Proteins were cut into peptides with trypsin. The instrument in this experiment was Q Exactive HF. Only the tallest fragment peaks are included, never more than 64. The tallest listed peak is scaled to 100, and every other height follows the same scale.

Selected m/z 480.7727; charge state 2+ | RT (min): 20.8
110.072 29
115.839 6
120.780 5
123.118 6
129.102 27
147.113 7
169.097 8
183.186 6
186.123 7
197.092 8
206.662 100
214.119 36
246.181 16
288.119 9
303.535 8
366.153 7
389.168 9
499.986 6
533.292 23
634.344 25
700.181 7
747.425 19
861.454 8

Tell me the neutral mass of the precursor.
The calculation (m/z − 1.00728) × 2 returns 959.531 Da.

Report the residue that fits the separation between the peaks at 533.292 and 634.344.
The step is 101.052; threonine (T) has residue mass 101.048 and matches it.

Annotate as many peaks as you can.
- y1 +K, 147.113
- y2 +V, 246.181
- y5 +TGE, 533.292
- y6 +T, 634.344
- y7 +L, 747.425
- b2 +VN, 214.119
- y1-H2O, 129.102
- b2-NH3, 197.092
- a2, 186.123
- internal-TGE, 288.119
- internal-TTGE, 389.168

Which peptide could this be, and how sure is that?
VNLTTGEVK [near certain]

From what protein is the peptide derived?
Formaldehyde:ferredoxin oxidoreductase (PF1203, Q8U1K3), residues 19 to 27 (other genes whose proteins hold it: 1).

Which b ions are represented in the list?
b2.

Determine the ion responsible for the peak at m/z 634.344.
What appears at m/z 634.344 is y6, namely the last 6 residues (TTGEVK), charge 1+.

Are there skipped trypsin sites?
No missed sites.